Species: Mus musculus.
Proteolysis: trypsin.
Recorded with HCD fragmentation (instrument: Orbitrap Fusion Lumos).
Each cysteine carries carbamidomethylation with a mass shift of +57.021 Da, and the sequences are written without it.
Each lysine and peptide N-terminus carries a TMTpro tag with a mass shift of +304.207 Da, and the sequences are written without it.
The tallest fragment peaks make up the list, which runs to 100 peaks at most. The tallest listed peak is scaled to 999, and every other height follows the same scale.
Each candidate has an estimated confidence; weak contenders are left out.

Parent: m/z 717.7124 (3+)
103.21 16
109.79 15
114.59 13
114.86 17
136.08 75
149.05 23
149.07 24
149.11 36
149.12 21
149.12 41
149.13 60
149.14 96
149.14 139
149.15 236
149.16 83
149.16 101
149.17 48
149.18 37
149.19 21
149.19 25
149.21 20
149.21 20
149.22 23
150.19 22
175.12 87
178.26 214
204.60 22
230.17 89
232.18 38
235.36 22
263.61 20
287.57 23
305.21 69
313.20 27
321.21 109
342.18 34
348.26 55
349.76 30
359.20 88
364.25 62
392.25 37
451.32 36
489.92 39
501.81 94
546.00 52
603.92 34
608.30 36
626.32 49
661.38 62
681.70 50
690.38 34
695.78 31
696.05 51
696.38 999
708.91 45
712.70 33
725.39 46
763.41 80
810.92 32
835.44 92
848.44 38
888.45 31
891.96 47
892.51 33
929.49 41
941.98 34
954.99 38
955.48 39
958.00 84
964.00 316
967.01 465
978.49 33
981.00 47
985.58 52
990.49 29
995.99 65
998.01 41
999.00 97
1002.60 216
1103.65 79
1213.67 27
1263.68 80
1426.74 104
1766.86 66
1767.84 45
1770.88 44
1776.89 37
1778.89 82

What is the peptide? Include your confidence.
SM[+15.9949]SVYCTPNKPSR
Confidence in the match: 99%
Other contenders: none in contention

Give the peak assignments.
175.12 (y1) | 359.20 (y3) | 1002.60 (y6) | 501.81 (y6^2) | 1103.65 (y7) | 1263.68 (y8) | 1426.74 (y9) | 763.41 (y10^2) | 392.25 (b1) | 626.32 (b3) | 725.39 (b4) | 888.45 (b5) | 342.18 (y3-NH3) | 985.58 (y6-NH3) | 608.30 (b3-H2O) | 661.38 (b4-CH4SO) | 364.25 (a1) | 696.38 (precursor-CH4SO^3) | 136.08 (imm. Y) | 305.21 (tag ion)

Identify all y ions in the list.
y1, y3, y6, y7, y8, y9 and y10.